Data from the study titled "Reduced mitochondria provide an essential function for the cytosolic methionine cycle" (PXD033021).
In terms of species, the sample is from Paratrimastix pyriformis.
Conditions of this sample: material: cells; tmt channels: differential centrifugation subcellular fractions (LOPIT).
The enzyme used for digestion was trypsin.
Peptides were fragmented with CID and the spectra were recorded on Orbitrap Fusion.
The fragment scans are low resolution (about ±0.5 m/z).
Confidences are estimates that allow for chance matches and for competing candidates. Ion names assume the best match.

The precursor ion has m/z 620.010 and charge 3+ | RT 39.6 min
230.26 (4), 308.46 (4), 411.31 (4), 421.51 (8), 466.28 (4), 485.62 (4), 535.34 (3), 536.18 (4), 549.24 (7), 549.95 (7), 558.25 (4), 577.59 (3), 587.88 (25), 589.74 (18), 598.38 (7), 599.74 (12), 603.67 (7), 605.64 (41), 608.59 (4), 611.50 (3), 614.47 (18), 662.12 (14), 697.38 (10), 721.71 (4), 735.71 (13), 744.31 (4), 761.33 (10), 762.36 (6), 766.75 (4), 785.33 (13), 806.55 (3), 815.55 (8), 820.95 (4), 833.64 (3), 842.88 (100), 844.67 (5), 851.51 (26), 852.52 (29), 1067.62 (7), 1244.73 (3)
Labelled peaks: 536.18: y(4); 761.33: y(6); 230.26: b(2) 2+; 308.46: b(3) 2+; 421.51: b(5) 2+; 485.62: b(6) 2+; 549.24: b(7) 2+; 662.12: b(9) 2+; 735.71: b(10) 2+; 785.33: b(11) 2+; 842.88: b(12) 2+; 833.64: b(12)-H2O 2+; 762.36: y(6) isotope
Best candidate: TK[+229.1629]RPEQQPQFVDR 0.99
PTMs: a TMT 6/10/11-plex tag on K2
Chemical formula: C78[13C]4H133N24[15N]O24
Monoisotopic mass: 1857.0060 Da
Explained intensity: 42%
Backbone bonds with an ion: 9 of 12
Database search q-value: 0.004
Source protein: E3 ubiquitin-protein ligase HERC2 (PAPYR_6903, A0ABQ8UH86)
Observed mass: 1857.008 Da
Order not fixed by the main ion series: T1-K2, P4-E5, P8-Q9